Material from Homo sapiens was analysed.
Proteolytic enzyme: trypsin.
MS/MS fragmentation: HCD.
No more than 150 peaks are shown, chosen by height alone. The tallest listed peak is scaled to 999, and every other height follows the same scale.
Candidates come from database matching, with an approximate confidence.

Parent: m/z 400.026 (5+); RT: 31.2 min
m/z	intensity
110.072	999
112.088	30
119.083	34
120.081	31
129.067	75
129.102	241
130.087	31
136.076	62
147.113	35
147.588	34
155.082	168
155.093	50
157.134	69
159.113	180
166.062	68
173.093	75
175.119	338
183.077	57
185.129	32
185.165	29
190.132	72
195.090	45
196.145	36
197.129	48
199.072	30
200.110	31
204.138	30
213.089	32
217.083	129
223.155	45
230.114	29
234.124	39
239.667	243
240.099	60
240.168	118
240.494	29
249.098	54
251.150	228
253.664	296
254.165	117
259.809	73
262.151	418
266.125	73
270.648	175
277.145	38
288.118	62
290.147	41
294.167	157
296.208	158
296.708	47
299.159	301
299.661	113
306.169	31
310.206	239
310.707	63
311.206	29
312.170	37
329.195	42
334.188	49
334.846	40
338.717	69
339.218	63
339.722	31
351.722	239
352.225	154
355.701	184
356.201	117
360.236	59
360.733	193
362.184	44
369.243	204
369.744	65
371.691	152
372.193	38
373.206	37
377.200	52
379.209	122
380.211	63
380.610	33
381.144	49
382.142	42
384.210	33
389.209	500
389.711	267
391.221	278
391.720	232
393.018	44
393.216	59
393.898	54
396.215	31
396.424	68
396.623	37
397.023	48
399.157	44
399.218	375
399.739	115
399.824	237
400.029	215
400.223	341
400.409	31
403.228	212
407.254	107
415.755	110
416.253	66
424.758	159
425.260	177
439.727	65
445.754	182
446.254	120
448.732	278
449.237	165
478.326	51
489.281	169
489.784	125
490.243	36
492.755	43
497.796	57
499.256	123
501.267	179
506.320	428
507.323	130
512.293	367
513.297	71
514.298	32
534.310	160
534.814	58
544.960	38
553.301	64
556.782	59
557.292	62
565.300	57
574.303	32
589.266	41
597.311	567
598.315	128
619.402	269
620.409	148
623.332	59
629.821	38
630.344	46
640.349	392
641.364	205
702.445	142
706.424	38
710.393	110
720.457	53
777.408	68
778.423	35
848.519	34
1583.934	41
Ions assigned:
y1 +R 175.119
y2 +S 262.151
y3^2 +H 200.110
y4 +L 512.293
y5 +Q 640.349
y6 +H 777.408
y6^2 389.209
y6^3 259.809
y7^2 +L 445.754
y9^2 +EQ 574.303
b2 +HR 294.167
b2^2 147.588
b3 +L 407.254
b4 +V 506.320
b4^2 253.664
b5 +L 619.402
b5^2 310.206
b6 +T 720.457
b6^2 360.733
b7 +Q 848.519
b7^2 424.758
b8^2 +E 489.281
b9^2 +Q 553.301
y5-17 623.332
y5-17^2 312.170
y8-17^2 501.267
y9-18^2 565.300
y10-17^2 629.821
b2-17 277.145
b6-18 702.445
b6-18^2 351.722
b7-18^2 415.755
a4 478.326
p-17^5 396.424
p^5 399.824
int(LH-28) 223.155
int(TQ) 230.114
int(LH) 251.150
int(HQ) 266.125
int(QLH) 379.209
H immonium 110.072
R-17 immonium 112.088
b4^2+i 254.165
b5^2+i 310.707
b5^2+2i 311.206
b6-18^2+i 352.225
int(QLH)+i 380.211
y6^2+i 389.711
p-17^5+i 396.623
b7-18^2+i 416.253
b7^2+i 425.260
y7^2+i 446.254
b8^2+i 489.784
b4+i 507.323
y4+i 513.297
y4+2i 514.298
b5+i 620.409
Peptide candidates:
1) HRLVLTQEQLHQLHSR isolated at M+1 (prob. 0.90)
Mods: none
Chemical formula: C86H143N31O24
Theoretical neutral mass: 1994.0922 Da
Intensity explained: 50%
Protein's organism: Homo sapiens
Measured neutral mass: 1995.094 Da (M+1 peak)
Residues the ladder does not order: H1-R2